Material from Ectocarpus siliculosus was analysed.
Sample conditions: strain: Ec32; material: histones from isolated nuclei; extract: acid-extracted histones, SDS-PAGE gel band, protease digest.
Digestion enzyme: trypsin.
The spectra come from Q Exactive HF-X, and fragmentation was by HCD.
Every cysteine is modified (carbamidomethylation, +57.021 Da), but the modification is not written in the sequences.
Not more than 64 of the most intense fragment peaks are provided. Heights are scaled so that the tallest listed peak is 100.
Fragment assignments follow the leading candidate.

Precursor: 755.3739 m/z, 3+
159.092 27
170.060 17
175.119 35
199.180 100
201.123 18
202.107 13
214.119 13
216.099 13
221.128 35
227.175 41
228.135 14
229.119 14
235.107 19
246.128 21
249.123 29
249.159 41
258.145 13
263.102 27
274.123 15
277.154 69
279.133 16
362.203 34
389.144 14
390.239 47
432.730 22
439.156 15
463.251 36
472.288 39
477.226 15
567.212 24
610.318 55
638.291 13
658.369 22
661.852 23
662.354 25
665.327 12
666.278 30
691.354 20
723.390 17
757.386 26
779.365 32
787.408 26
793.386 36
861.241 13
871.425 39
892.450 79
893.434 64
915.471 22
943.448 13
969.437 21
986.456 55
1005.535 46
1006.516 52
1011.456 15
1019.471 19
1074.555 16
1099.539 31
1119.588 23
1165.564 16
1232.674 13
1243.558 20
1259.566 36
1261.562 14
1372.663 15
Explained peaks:
- 362.203: y3 +SQK
- 463.251: y4 +T
- 610.318: y5 +F
- 757.386: y6 +F
- 871.425: y7 +N
- 986.456: y8 +D
- 1099.539: y9 +L
- 1259.566: y10 +C
- 1372.663: y11 +I
- 1019.471: y17^2
- 227.175: b2 +LL
- 665.327: b6
- 793.386: b7 +Q
- 892.450: b8 +V
- 1005.535: b9 +I
- 1165.564: b10 +C
- 258.145: y2-NH3
- 969.437: y8-NH3
- 943.448: b16-NH3^2
- 199.180: a2
- 201.123: internal LD-CO
- 216.099: internal SQ
- 221.128: internal FT-CO
- 228.135: internal QV
- 229.119: internal LD
- 246.128: internal IC-CO
- 249.123: internal FT
- 274.123: internal IC
- 439.156: internal DEGH
Rank 1: LLDEGHQVICLDNFFTSQK
Confidence: firm
Molecular formula: C100H154N26O32S
Monoisotopic mass: 2263.0943 Da
Explained intensity: 50%
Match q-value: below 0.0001
Observed mass: 2263.100 Da
Order not shown by the fragments: D3-H6, S17-K19
Probable co-eluting peptide: LYLLISDTLGSEGK [z=2] - b2 277.154, b3 390.239, y5 477.226, y11 1119.588, y12 1232.674